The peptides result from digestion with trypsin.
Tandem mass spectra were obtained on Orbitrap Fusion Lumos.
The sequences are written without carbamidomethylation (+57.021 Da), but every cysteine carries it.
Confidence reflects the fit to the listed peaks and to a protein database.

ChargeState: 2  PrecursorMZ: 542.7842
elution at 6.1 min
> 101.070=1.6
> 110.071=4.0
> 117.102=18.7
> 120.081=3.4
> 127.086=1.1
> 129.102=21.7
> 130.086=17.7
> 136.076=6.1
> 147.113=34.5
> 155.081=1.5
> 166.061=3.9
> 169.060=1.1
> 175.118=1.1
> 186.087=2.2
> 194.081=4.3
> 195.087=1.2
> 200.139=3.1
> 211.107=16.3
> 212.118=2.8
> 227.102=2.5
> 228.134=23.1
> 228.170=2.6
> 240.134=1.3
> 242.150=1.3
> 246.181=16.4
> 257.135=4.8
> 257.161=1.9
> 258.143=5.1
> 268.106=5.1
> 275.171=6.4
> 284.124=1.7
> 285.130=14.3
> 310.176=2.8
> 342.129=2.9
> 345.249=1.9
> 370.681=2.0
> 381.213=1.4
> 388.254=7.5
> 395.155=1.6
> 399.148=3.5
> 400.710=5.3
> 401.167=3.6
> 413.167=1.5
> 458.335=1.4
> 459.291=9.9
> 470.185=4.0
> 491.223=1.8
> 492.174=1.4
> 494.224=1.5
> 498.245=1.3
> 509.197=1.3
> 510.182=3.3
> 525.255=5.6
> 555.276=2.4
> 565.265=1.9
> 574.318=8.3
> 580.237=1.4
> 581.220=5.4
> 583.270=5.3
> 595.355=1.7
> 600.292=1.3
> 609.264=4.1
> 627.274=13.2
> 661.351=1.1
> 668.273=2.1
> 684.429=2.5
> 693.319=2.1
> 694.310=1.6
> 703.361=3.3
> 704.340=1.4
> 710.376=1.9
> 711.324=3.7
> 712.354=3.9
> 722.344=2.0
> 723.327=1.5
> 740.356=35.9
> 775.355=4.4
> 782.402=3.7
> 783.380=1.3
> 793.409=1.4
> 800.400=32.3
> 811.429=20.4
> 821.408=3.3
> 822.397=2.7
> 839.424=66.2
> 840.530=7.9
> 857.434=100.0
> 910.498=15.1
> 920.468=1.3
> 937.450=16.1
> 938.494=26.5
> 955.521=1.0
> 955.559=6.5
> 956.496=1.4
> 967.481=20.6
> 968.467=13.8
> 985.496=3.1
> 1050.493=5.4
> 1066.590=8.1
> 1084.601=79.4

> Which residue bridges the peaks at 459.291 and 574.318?
Gap 115.027: aspartate (D), residue mass 115.027.

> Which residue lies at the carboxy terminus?
It is lysine (K).

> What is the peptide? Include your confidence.
VQGPEDALQK (near certain)

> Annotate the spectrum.
- 857.434: y8
- 839.424: y8-H2O
- 147.113: y1
- 228.134: b2
- 129.102: y1-H2O
- 967.481: y9-H2O
- 130.086: y1-NH3
- 211.107: b2-NH3
- 968.467: y9-NH3
- 459.291: y4
- 574.318: y5
- 388.254: y3
- 275.171: y2
- 400.710: y7^2+
- 258.143: y2-NH3
- 782.402: y7-H2O
- 399.148: internal-GPED
- 703.361: y6
- 200.139: a2
- 985.496: y9
- 342.129: internal-PED
- 227.102: internal-PE
- 186.087: internal-QG
- 257.161: a3
- 284.124: internal-GPE
- 101.070: immonium Q
- 155.081: internal-GP
- 494.224: b5-NH3
- 413.167: internal-PEDA
- 783.380: y7-NH3
- 242.150: internal-LQ
- 127.086: internal-GP-CO
Probably co-isolated: EDRPELVVK (2+, m/z 542.80): y2 246.181, y3 345.249, y4 458.335, b5 627.274, y6 684.429, b6 740.356, y7 840.530, b8 938.494, y8 955.559